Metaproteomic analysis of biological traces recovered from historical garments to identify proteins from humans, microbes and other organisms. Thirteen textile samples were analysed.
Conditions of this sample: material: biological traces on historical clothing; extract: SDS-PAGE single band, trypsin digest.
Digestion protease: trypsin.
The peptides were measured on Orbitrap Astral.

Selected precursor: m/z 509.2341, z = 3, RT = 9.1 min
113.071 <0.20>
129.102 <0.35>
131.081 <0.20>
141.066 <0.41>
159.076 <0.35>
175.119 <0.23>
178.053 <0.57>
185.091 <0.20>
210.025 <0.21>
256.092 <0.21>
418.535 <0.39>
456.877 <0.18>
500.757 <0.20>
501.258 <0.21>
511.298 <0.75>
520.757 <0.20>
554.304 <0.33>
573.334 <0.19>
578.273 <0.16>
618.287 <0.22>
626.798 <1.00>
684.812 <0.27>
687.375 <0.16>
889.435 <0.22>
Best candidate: GTDPDDENKHLER
Estimated probability: 99%
Chemical formula: C61H96N20O26
Precursor error: +0.0 ppm
Bond coverage: 6 of 12
Explained peaks:
626.798  y10^2+
141.066  b2-18
159.076  b2
554.304  y4
175.119  y1
618.287  y10-17^2+
256.092  b3-18
131.081  a2
520.757  y8^2+
578.273  y9^2+